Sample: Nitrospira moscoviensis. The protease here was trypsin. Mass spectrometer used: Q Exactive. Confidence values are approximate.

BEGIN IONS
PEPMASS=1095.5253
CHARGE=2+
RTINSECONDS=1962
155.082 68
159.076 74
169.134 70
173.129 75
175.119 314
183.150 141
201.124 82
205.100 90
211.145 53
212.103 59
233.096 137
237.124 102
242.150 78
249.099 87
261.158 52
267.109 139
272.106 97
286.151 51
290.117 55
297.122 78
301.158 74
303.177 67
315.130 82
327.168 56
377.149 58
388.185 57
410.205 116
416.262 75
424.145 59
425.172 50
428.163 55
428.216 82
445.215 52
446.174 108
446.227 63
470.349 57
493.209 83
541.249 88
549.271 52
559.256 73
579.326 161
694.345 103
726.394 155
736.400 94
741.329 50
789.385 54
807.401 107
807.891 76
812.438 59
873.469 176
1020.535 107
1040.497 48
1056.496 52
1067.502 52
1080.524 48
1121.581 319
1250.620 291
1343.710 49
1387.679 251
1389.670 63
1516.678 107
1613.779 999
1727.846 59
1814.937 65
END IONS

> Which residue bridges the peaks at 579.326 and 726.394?
A difference of 147.068 is observed; it matches phenylalanine (F), residue mass 147.068.

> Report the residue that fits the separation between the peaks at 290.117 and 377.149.
Gap 87.032: serine (S), residue mass 87.032.

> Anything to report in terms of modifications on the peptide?
No, nothing to report.

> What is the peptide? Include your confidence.
#1 MTGSSLPEHETFFFYLQR - 99%

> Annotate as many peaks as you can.
y1 175.119; y2 303.177; y3 416.262; y4 579.326; y5 726.394; y6 873.469; y7 1020.535; y8 1121.581; y9 1250.620; y10 1387.679; y10(2+) 694.345; y12 1613.779; b2 233.096; b3 290.117; b4 377.149; y2-NH3 286.151; b3-H2O 272.106; b5-H2O 446.174; b6-H2O 559.256; a2 205.100; int. TG 159.076; int. SL-CO 173.129; int. LP-CO 183.150; int. SL 201.124; int. LP 211.145; int. LQ 242.150; int. EH-H2O 249.099; int. EH 267.109

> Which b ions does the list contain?
b2, b3 and b4.

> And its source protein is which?
Putative Nitrite oxidoreductase, beta subunit (NITMOv2_4027, A0A0K2GHK9), residues 167 to 184; the same sequence is also encoded elsewhere (other genes: 4).

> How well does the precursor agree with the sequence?
The theoretical value, m/z 1095.5199, yields a relative error of +5.0 ppm.

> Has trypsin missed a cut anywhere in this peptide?
None.